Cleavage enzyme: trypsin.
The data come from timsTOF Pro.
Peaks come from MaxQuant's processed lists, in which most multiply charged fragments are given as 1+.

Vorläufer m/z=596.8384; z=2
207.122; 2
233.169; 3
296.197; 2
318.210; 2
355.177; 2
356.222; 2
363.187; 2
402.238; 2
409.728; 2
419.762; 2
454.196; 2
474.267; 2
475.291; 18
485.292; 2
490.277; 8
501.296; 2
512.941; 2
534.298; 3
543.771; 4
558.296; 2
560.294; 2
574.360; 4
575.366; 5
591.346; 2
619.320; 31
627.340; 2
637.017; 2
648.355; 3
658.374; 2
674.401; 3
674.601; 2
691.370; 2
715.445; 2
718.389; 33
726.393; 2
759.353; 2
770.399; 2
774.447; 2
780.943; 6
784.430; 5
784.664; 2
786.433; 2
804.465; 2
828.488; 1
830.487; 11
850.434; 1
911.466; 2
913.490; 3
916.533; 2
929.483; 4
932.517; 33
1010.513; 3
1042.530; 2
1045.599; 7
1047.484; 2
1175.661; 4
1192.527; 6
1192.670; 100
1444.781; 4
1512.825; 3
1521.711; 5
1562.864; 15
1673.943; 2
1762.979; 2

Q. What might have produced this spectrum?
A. FLK(+86.04)VEFPAR
ID confidence: 0.90

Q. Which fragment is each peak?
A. y_4 = 490.277, y_5 = 619.320, y_6 = 718.389, y_7 = 932.517, y_8 = 1045.599, b_3 = 475.291, b_4 = 574.360, b_7(2+) = 474.267, p = 1192.670

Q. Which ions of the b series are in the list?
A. b3, b4 and b7.

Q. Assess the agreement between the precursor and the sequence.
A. m/z calculated: 596.8399. Resulting error: -2.5 ppm.